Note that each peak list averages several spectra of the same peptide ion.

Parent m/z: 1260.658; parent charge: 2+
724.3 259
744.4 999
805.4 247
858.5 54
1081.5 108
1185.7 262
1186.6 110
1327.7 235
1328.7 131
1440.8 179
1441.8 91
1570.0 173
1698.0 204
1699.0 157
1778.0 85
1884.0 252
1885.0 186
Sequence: [Acetyl]-GGETHLSVQELAASLGALPPEFVR (fairly high, 90%)
Mods: acetylation on the N-terminus
Molecular formula: C112H178N30O36
Monoisotopic mass: 2519.3020 Da
Share of listed intensity explained: 93%
Stretches of unproven order: G1-L6, S14-L18, P19-R24
Identified fragments: 724.3 b7, 744.4 y6, 805.4 b8-18, 1185.7 y11, 1186.6 y11 isotope, 1327.7 y13, 1328.7 y13 isotope, 1440.8 y14, 1441.8 y14 isotope, 1570.0 y15, 1698.0 y16, 1699.0 y16 isotope, 1884.0 y18, 1885.0 y18 isotope

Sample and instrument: Biological source: Zea mays. The fragments were produced by HCD. Fragment masses are of low resolution, good to about 0.5 m/z.